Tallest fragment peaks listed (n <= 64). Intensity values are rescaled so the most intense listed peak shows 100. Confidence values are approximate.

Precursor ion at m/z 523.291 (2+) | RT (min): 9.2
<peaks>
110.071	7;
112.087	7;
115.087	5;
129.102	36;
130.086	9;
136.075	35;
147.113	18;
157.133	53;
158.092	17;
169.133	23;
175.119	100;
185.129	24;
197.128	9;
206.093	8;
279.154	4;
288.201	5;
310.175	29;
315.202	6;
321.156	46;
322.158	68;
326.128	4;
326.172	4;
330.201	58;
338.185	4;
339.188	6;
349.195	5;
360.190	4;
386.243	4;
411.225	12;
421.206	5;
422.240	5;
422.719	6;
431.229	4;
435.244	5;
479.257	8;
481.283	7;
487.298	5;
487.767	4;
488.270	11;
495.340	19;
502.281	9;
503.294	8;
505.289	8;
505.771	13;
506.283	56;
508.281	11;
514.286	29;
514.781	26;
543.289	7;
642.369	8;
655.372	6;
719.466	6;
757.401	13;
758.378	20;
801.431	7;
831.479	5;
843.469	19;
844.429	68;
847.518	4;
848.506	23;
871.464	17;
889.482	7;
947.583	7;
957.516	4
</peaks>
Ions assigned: y1 175.119 | y2 288.201 | y4 503.294 | y5 2+ 330.201 | y7 2+ 431.229 | b2 185.129 | b5 543.289 | b7 758.378 | b8 871.464 | y1-NH3 158.092 | y5-NH3 642.369 | y6-NH3 757.401 | y7-NH3 844.429 | y7-NH3 2+ 422.719 | y8-NH3 957.516 | y8-NH3 2+ 479.257 | a2 157.133 | a8 843.469 | p-H2O 2+ 514.286 | p-NH3 2+ 514.781 | immonium R-NH3 112.087
Hits:
1. ALSDRQSIR (secure)
Modifications: none | Intensity explained: 47% | Cleavages seen: 5 of 8 | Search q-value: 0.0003 | Protein match: Nitroreductase (Amuc_0248, B2UME2) | Protein positions: 41-49 | Organism: Akkermansia muciniphila | Observed mass: 1044.567 Da | Residues the ladder does not order: A1-L2, S3-D4, Q6-S7

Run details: Sample source (organism): Akkermansia muciniphila ATCC BAA-835. Sample details: strain: MucT (ATCC BAA-835); material: cells; medium: basal medium; treatment: vehicle control; time: 21 h. The digestion used trypsin. Setup: Orbitrap Exploris 480, HCD.